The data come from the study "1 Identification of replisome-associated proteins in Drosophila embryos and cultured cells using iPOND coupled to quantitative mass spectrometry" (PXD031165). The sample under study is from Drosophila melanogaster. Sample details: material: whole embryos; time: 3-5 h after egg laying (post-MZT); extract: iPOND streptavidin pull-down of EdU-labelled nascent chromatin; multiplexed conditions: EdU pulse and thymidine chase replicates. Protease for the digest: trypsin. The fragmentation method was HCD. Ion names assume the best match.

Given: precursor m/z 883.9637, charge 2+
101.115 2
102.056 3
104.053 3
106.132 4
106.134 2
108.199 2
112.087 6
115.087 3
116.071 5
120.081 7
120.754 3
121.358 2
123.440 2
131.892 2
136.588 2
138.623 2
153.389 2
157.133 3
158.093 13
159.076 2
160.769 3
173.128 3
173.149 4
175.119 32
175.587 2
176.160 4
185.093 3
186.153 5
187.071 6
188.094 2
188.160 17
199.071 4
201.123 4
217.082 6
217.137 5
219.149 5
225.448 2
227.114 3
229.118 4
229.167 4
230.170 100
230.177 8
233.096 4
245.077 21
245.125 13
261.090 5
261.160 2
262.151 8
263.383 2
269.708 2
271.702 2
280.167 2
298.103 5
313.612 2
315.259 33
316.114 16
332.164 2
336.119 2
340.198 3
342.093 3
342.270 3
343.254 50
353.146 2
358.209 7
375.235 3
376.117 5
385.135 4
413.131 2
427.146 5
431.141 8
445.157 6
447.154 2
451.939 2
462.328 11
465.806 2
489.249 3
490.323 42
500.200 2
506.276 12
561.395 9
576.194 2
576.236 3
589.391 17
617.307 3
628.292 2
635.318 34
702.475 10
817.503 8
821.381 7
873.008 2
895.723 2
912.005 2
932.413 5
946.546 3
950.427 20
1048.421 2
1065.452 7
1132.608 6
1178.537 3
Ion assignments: 175.119 = y1 | 262.151 = y2 | 375.235 = y3 | 506.276 = y4 | 635.318 = y5 | 821.381 = y7 | 950.427 = y8 | 1065.452 = y9 | 1178.537 = y10 | 343.254 = b1 | 490.323 = b2 | 589.391 = b3 | 702.475 = b4 | 817.503 = b5 | 946.546 = b6 | 1132.608 = b8 | 158.093 = y1-NH3 | 245.125 = y2-NH3 | 358.209 = y3-NH3 | 489.249 = y4-NH3 | 617.307 = y5-H2O | 932.413 = y8-H2O | 1048.421 = y9-NH3 | 315.259 = a1 | 462.328 = a2 | 561.395 = a3 | 159.076 = AD-CO internal | 173.128 = LS-CO internal | 187.071 = AD internal | 201.123 = LS internal | 217.082 = DE-CO internal | 229.118 = LD internal | 233.096 = EM-CO internal | 245.077 = DE internal | 261.090 = EM internal | 298.103 = DEA-H2O internal | 316.114 = DEA internal | 332.164 = MLS internal | 376.117 = DEM internal | 431.141 = DEAD internal | 445.157 = EADE internal | 447.154 = ADEM internal | 102.056 = imm. E | 104.053 = imm. M | 112.087 = imm. R-NH3 | 120.081 = imm. F | 230.170 = cleaved tag
Peptide: (tmt)-LFVLDEADEMLSR, 99%
PTMs: a TMT 6/10/11-plex tag on the N-terminus; Molecular formula: C75[13C]4H128N17[15N]O25S; Matched intensity: 78%; Bonds covered: 11 of 12; Neutral mass: 1765.913 Da; Order not shown by the fragments: A7-D8